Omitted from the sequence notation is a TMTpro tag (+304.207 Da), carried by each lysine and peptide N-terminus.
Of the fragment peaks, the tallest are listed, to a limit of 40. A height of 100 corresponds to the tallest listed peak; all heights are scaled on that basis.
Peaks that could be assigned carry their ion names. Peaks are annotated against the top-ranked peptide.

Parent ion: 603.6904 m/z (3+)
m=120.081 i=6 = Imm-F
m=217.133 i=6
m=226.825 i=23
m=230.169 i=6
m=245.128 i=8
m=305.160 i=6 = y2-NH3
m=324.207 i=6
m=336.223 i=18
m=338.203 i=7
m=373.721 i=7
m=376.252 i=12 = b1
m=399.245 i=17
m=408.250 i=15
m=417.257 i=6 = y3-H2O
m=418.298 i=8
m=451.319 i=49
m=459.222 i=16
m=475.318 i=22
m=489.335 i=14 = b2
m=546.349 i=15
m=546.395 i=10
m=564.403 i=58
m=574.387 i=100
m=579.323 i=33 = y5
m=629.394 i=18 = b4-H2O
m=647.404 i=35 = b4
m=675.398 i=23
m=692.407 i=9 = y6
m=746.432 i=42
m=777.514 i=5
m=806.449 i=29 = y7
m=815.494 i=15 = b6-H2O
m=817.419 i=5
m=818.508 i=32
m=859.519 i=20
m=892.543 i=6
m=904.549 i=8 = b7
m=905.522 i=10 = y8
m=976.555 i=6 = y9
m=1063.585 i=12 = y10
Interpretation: AIGTVSAVNIGSIFR, 99%
Chemical formula: C75[13C]7H138N20[15N]2O23
Calculated mass: 1808.0481 Da
Probable second peptide in the scan: IGVPFVDGGVIK, 3+, precursor 603.71. Ions: 451.319 -> y1 | 475.318 -> b2 | 564.403 -> y2 | 574.387 -> b3 | 777.514 -> y5 | 818.508 -> b5 | 892.543 -> y6

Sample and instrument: Enzymatic digestion was performed using trypsin. For these measurements the instrument was Orbitrap Fusion Lumos.